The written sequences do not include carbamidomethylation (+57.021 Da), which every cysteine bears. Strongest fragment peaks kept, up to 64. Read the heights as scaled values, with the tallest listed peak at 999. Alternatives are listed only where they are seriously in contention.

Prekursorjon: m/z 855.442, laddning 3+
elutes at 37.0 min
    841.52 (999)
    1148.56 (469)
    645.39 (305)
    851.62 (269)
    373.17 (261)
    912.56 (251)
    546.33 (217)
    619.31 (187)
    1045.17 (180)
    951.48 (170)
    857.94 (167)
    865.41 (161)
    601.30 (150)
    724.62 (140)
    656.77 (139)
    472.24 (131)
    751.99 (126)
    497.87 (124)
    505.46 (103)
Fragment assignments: b4 (373.17), b5 (472.24), y5 (546.33), b6-18 (601.30), b6 (619.31), y6 (645.39), y8 (841.52), y20-17^2 (857.94), y9 (912.56)
Proposed sequence: GSDLVFITAGM(+15.99)GGGTGSGAAPVVAQISK (confidence 0.90)
Chemical formula: C110H182N30O38S
Theoretical neutral mass: 2563.2952 Da
Bonds covered: 7 of 27
Source protein: Cell division protein FtsZ homolog 1, chloroplastic (FTSZ1, Q42545)
Protein's organism: Arabidopsis thaliana

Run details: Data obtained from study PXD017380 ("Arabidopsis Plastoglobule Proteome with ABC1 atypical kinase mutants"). The sample was obtained from Arabidopsis thaliana. Thylakoids pelleted from leaf homogenate; plastoglobules released by sonication and floated on sucrose, lyophilized; SDS-PAGE, lanes cut into 7 or 9 slices, in-gel trypsin digestion; label-free nano-LC-MS/MS on Q Exactive. Sample conditions: strain: Col-0; time: 2.5 weeks growth; medium: soil, 16 hour photoperiod. Protease for the digest: trypsin. Instrument of acquisition: Q Exactive.